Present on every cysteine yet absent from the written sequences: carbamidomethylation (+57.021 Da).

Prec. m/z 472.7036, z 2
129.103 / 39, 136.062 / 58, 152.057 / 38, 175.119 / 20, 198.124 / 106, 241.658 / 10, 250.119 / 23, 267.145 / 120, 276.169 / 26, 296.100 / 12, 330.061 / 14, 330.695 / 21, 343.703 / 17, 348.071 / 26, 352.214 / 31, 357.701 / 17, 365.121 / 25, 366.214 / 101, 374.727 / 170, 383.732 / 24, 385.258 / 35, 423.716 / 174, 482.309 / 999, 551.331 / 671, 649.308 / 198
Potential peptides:
* S[Phospho]KS[Phospho]PPLR	99%
Modified residues: phosphorylation on S1 and phosphorylation on S3
Formula: C34H63N11O16P2
Monoisotopic mass: 943.3929 Da
Precursor error: -0.3 ppm
Intensity explained: 76%
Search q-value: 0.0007
Stretches of unproven order: S1-K2, P5-L6
Interpreted peaks: y1 at 175.119, y3 at 385.258, y4 at 482.309, y4++ at 241.658, y5 at 649.308, b2 at 296.100, y5-H3PO4 at 551.331, y5-H3PO4++ at 276.169, b2-H3PO4 at 198.124, b3-H3PO4 at 365.121, p-H3PO4++ at 423.716

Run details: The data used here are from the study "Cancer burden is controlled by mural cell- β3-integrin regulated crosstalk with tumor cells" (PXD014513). Sample species: Mus musculus. Lysis in 8 M urea, dilution to 2 M with HEPES, trypsin digestion, Oasis-HLB desalting, TiO2 phosphopeptide enrichment; LC-MS/MS on Q Exactive Plus. Proteins were digested with trypsin. For these measurements the instrument was Q Exactive Plus.